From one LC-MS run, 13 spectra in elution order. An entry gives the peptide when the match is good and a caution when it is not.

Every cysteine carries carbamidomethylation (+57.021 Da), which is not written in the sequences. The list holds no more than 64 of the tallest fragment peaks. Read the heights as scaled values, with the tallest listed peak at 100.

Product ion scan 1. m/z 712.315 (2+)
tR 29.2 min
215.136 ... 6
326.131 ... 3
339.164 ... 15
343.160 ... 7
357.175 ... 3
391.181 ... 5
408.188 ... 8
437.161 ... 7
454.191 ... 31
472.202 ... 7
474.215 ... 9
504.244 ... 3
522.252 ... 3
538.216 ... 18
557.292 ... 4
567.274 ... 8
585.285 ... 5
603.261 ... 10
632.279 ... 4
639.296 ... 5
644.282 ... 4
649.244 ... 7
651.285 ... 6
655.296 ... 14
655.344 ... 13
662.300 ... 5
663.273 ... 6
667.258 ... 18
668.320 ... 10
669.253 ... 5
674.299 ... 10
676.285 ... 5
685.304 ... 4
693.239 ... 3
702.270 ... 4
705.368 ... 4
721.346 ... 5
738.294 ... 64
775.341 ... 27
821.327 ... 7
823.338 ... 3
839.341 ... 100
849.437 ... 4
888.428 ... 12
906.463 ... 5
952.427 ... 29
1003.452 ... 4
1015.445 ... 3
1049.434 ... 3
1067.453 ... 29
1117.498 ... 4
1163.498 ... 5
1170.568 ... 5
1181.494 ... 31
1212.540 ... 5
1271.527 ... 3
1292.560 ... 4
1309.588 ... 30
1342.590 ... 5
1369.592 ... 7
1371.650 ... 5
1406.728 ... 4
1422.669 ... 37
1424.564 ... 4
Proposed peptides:
1. ELNDLTAEM(+15.99)EDK - 0.99
Cleavages seen: 8 of 11
Interpreted peaks: 215.136 = a2; 339.164 = b3-18; 343.160 = int(LND); 357.175 = b3; 391.181 = y3; 454.191 = b4-18; 472.202 = b4; 474.215 = y4-64; 538.216 = y4; 557.292 = a5; 567.274 = b5-18; 585.285 = b5; 603.261 = y5-64; 649.244 = y5-18; 667.258 = y5; 668.320 = b6-18; 674.299 = y6-64; 738.294 = y6; 775.341 = y7-64; 821.327 = y7-18; 839.341 = y7; 888.428 = y8-64; 952.427 = y8; 1003.452 = y9-64; 1015.445 = b9-18; 1049.434 = y9-18; 1067.453 = y9; 1117.498 = y10-64; 1181.494 = y10

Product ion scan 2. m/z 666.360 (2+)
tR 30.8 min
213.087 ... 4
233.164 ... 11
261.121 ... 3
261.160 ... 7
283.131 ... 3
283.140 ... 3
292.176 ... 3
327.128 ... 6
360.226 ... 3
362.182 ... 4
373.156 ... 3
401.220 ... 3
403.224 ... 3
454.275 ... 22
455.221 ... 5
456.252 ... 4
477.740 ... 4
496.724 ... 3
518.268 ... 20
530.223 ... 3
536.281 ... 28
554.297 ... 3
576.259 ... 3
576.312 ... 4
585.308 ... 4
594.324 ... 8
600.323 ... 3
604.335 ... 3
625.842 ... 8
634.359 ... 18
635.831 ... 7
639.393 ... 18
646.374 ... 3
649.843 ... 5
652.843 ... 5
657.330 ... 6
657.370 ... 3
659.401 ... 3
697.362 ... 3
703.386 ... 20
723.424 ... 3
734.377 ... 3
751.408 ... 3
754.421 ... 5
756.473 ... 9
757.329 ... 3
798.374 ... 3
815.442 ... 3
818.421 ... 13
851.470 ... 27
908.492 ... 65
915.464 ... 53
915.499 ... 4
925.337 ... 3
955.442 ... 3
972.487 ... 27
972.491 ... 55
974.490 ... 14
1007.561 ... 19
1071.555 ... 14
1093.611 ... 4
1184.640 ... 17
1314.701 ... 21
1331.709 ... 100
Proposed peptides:
1. FLVGPDGKPVM(+15.99)R - 0.99
Cleavages seen: 9 of 11
Interpreted peaks: 233.164 = a2; 261.160 = b2; 327.128 = int(GPDG); 360.226 = b3; 454.275 = y4-64; 456.252 = b9^2; 477.740 = y9-18^2; 518.268 = y4; 536.281 = y10^2; 594.324 = int(PDGKPV); 634.359 = parent-64^2; 639.393 = y6-64; 646.374 = y5; 703.386 = y6; 754.421 = y7-64; 818.421 = y7; 851.470 = y8-64; 908.492 = y9-64; 915.464 = y8; 972.491 = y9; 1007.561 = y10-64; 1071.555 = y10; 1184.640 = y11; 1331.709 = parent

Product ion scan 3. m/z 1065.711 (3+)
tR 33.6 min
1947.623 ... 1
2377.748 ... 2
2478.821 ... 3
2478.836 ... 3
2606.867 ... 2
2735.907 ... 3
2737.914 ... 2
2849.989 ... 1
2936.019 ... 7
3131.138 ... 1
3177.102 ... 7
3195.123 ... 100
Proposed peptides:
1. CVSLEQTCDGVDHCGDGSDEM(+15.99)CCTACR - 0.60
Interpreted peaks: 2377.748 = y20; 2478.821 = y21; 2606.867 = y22; 2735.907 = y23; 2936.019 = y25; 3195.123 = parent

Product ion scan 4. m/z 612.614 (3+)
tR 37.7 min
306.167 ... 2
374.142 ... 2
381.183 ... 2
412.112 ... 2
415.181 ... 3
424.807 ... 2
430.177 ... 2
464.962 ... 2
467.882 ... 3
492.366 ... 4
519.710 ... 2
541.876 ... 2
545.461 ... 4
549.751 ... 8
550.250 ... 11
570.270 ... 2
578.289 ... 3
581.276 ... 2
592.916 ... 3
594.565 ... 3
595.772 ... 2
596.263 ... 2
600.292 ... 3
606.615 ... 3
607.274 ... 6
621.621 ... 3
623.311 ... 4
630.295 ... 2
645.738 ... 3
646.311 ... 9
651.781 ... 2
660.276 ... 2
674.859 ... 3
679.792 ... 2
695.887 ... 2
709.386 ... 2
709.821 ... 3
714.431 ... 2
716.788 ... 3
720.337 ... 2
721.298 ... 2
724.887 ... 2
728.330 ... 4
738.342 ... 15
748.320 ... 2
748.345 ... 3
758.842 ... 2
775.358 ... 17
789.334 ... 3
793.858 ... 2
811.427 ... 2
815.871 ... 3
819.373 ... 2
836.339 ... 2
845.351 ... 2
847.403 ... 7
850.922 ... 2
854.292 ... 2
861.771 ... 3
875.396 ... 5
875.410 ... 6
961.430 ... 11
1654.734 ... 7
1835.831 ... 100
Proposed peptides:
1. (-17.03)-QAEALQNHWEENVER - 0.90
Cleavages seen: 5 of 14
Interpreted peaks: 549.751 = y8^2; 550.250 = y8^2+i; 595.772 = b10^2; 606.615 = parent-18^3; 607.274 = b6-17; 646.311 = y5; 651.781 = b11-17^2; 660.276 = b11^2; 720.337 = b7-18; 738.342 = b7; 775.358 = y6; 847.403 = a8; 875.396 = b8; 961.430 = y7; 1835.831 = parent

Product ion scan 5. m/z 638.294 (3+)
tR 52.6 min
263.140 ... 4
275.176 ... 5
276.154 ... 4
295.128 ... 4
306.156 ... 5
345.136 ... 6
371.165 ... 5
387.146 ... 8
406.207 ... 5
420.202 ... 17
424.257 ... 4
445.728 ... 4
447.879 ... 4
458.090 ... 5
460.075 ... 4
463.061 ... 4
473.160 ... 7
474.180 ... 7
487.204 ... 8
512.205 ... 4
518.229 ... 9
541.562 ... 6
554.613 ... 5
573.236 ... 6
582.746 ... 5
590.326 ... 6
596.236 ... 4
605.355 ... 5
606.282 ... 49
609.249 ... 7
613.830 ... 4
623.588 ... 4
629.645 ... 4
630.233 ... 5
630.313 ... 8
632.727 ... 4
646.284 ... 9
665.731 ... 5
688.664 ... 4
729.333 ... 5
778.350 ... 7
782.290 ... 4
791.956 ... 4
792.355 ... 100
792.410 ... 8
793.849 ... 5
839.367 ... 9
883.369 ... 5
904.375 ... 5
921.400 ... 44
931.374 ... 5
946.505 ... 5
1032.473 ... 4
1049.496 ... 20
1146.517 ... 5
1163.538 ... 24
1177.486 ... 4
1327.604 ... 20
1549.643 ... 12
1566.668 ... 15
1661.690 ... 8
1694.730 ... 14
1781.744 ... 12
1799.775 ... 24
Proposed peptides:
1. ISQEEYNKEWWNMR - 0.99
Cleavages seen: 8 of 13
Interpreted peaks: 295.128 = y4-17^2; 306.156 = y2; 406.207 = int(YNK); 420.202 = y3; 474.180 = int(SQEE); 487.204 = int(WWN); 606.282 = y4; 792.355 = y5; 904.375 = y6-17; 921.400 = y6; 1032.473 = y7-17; 1049.496 = y7; 1146.517 = y8-17; 1163.538 = y8; 1566.668 = y11-18; 1694.730 = y12-18; 1799.775 = y13

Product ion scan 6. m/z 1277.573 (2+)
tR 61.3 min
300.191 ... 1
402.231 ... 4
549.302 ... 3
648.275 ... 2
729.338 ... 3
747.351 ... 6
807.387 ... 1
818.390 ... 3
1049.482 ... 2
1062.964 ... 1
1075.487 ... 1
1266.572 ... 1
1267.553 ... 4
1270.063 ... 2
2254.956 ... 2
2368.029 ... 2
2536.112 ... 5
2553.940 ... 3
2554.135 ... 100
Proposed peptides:
1. SVIMCGVAQEDVSENQEEFGPTK - 0.90
Cleavages seen: 10 of 22
Interpreted peaks: 300.191 = b3; 402.231 = y4; 549.302 = y5; 648.275 = b6; 729.338 = b7-18; 747.351 = b7; 807.387 = y7; 818.390 = b8; 1049.482 = y9; 1075.487 = b10; 2254.956 = y20; 2368.029 = y21; 2554.135 = parent

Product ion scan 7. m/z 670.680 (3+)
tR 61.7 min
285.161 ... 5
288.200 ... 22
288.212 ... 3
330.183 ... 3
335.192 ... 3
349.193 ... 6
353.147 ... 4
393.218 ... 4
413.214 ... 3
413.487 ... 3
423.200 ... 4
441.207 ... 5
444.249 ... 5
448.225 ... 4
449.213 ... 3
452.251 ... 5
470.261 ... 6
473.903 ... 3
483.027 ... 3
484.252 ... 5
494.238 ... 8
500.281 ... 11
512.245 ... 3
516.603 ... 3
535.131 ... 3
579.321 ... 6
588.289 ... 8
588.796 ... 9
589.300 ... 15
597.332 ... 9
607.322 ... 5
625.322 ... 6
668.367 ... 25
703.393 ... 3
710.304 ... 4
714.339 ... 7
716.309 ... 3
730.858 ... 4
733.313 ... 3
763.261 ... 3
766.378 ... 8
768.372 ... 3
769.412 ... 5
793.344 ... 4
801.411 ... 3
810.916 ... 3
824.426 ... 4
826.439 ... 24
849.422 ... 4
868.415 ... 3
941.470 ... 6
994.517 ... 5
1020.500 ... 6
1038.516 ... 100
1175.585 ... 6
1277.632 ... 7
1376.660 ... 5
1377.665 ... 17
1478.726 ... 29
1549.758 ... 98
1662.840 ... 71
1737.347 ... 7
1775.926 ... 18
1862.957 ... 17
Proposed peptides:
1. FSILATTTHPDGTPAPDLR - 0.98
Cleavages seen: 14 of 18
Interpreted peaks: 288.200 = y2; 330.183 = b3-18; 441.207 = int(TTTH); 500.281 = y4; 588.289 = y11^2; 588.796 = y11^2+i; 668.367 = y6; 730.858 = y14-18^2; 766.378 = y15-18^2; 769.412 = y7; 826.439 = y8; 941.470 = y9; 1020.500 = y10-18; 1038.516 = y10; 1175.585 = y11; 1377.665 = y13; 1478.726 = y14; 1549.758 = y15; 1662.840 = y16; 1775.926 = y17; 1862.957 = y18

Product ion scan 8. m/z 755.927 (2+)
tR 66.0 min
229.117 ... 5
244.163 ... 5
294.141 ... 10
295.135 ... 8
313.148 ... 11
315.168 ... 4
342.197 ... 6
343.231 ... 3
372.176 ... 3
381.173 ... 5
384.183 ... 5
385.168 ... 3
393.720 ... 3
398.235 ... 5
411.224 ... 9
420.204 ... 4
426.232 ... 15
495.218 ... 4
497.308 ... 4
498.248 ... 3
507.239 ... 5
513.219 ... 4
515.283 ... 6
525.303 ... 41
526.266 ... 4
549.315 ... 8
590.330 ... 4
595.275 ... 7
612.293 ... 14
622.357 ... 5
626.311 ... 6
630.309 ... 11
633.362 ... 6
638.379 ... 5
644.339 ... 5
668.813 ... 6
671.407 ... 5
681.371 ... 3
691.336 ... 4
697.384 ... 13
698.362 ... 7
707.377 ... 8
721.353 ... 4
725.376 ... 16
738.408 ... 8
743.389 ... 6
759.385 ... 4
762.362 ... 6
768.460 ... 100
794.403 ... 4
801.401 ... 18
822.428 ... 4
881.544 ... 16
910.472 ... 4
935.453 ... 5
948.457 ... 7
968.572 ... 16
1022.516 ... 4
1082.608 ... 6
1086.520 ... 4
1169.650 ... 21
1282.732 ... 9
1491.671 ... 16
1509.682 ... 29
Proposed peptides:
1. VELSNSIPSQLVPK - 0.99
Cleavages seen: 9 of 13
Interpreted peaks: 229.117 = b2; 244.163 = y2; 313.148 = int(PSQ); 342.197 = b3; 343.231 = y3; 411.224 = b4-18; 426.232 = int(IPSQ); 525.303 = int(PSQLV); 612.293 = b6-18; 622.357 = int(PSQLVP); 630.309 = b6; 633.362 = y12-17^2; 671.407 = y6; 697.384 = y13-18^2; 725.376 = b7-18; 743.389 = b7; 768.460 = y7; 822.428 = b8-18; 881.544 = y8; 968.572 = y9; 1082.608 = y10; 1169.650 = y11; 1282.732 = y12

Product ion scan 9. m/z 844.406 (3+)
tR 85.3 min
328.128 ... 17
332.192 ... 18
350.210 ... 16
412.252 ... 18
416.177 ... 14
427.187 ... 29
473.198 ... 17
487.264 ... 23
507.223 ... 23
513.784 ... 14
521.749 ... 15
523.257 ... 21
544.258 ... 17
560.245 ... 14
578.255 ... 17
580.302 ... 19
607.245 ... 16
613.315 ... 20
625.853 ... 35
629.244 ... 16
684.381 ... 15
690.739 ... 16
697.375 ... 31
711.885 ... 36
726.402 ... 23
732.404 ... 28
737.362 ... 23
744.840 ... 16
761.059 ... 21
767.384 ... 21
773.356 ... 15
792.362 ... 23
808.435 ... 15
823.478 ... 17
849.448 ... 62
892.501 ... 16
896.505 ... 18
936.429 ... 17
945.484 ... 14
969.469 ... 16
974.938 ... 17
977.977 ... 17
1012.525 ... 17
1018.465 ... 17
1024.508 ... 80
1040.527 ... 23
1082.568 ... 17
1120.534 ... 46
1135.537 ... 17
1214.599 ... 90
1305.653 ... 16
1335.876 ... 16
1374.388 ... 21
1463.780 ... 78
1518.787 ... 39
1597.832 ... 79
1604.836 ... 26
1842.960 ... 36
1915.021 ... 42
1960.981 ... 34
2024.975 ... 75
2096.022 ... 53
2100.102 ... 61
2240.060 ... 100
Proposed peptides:
1. SGFGSAAGEYWLGLETM(+15.99)HLLTM(+15.99)K - 0.90
Cleavages seen: 7 of 22
Interpreted peaks: 507.223 = b6; 560.245 = b7-18; 578.255 = b7; 1120.534 = y20^2; 1135.537 = y9; 1305.653 = y11; 1604.836 = y13; 1960.981 = y17-64; 2024.975 = y17; 2096.022 = y18; 2240.060 = y20

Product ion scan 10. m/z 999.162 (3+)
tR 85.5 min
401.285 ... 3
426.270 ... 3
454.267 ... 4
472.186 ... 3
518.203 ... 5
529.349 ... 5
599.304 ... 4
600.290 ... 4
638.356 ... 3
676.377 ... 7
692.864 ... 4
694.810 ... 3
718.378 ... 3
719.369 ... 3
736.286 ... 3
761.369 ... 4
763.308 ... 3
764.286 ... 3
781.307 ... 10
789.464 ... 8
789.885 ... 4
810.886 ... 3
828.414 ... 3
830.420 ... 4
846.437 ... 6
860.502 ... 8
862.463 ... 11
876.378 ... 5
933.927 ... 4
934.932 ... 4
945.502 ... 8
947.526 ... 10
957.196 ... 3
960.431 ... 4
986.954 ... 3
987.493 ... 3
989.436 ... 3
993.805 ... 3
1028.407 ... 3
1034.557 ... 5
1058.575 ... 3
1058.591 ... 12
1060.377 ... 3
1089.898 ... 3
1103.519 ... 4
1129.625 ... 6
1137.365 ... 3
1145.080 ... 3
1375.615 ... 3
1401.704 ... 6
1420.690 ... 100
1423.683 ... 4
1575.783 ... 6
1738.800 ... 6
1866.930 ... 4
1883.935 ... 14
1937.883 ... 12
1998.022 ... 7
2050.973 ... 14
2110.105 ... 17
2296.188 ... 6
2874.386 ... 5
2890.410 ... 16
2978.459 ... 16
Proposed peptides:
1. VSGPLTYQVLAQCGTPECSSAIM(+15.99)QILR - 0.99
Cleavages seen: 17 of 26
Interpreted peaks: 401.285 = y3; 426.270 = a5; 454.267 = b5; 529.349 = y4; 676.377 = y5; 718.378 = b7; 761.369 = y13^2; 789.464 = y6; 789.885 = y14^2; 828.414 = b8-18; 846.437 = b8; 860.502 = y7; 933.927 = y16^2; 945.502 = b9; 947.526 = y8; 960.431 = y17-18^2; 1034.557 = y9; 1058.591 = b10; 1129.625 = b11; 1420.690 = y12; 1575.783 = b15; 1738.800 = y15; 1937.883 = y17; 2050.973 = y18

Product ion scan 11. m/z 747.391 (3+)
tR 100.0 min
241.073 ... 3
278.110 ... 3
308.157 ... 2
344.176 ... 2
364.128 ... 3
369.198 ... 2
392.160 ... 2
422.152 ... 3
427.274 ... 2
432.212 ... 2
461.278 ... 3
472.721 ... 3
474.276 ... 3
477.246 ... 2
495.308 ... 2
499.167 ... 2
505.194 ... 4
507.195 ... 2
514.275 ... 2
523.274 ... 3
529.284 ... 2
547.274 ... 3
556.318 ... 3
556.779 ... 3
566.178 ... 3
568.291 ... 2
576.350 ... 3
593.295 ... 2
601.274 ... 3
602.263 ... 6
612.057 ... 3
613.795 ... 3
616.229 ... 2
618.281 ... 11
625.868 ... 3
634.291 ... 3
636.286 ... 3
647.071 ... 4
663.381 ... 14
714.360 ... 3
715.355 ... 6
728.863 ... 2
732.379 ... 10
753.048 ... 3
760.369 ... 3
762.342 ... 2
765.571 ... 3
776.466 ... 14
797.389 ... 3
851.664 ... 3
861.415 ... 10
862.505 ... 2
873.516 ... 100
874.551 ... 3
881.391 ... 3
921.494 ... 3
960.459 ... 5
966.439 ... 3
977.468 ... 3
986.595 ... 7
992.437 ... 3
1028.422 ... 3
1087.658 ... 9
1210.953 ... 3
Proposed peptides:
1. YNPMLIEYETLPIFELVR - 0.90
Cleavages seen: 8 of 17
Interpreted peaks: 278.110 = b2; 422.152 = int(EYE); 601.274 = b5-18; 602.263 = b5-17; 663.381 = y5; 714.360 = b6-18; 715.355 = b6-17; 732.379 = b6; 776.466 = y6; 861.415 = b7; 873.516 = y7; 986.595 = y8; 1087.658 = y9

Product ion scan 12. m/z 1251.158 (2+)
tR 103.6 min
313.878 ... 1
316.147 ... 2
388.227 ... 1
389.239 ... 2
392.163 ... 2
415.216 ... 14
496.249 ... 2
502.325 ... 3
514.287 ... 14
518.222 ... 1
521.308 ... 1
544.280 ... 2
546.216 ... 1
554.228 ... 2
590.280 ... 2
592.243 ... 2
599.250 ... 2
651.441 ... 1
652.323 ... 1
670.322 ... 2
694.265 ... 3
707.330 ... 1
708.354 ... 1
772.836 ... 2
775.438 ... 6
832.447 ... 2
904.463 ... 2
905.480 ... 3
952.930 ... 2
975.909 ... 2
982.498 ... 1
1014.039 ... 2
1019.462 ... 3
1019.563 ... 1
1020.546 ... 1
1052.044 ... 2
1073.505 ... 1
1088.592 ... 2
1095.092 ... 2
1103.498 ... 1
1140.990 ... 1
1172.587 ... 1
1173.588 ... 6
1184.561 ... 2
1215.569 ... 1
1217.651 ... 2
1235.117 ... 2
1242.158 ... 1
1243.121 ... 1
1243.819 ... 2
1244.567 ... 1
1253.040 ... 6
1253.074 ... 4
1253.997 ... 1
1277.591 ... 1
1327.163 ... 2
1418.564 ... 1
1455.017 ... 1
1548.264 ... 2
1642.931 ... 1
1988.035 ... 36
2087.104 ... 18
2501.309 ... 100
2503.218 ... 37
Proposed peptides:
1. SDLVVPDEGFLLQALESWIIEK - 0.90
Cleavages seen: 9 of 21
Interpreted peaks: 316.147 = b3; 389.239 = y3; 415.216 = b4; 502.325 = y4; 514.287 = b5; 546.216 = int(PDEGF); 708.354 = b7-18; 775.438 = y6; 904.463 = y7; 1088.592 = y9; 1172.587 = b11; 1242.158 = parent-18^2; 1988.035 = y17; 2087.104 = y18; 2501.309 = parent

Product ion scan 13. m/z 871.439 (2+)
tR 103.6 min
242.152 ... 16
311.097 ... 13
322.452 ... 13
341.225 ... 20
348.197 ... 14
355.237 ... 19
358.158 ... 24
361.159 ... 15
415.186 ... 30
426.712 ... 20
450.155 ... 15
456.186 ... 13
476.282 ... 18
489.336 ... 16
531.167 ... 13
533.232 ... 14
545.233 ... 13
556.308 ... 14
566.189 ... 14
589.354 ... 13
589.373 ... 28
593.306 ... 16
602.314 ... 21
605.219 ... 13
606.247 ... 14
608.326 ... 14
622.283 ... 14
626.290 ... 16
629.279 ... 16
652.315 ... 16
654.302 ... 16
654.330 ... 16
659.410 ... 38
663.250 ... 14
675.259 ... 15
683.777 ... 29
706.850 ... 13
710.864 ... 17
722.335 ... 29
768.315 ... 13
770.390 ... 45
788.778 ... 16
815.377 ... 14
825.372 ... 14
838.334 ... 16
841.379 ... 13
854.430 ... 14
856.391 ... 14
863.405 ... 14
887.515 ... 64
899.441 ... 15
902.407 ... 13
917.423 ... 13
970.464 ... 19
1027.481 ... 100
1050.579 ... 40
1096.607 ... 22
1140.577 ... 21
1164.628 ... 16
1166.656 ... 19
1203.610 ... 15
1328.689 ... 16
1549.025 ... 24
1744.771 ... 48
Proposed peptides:
1. GEEVYNYDIATQLVK - 0.90
Cleavages seen: 5 of 14
Interpreted peaks: 415.186 = b4; 659.410 = y6; 675.259 = b6-17; 838.334 = b7-17; 887.515 = y8; 1050.579 = y9; 1164.628 = y10

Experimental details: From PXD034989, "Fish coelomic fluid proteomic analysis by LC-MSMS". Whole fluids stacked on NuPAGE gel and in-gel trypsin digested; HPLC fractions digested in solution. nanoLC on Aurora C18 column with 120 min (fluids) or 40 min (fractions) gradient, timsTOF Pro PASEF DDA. Digestion enzyme: trypsin. Data acquired on timsTOF Pro.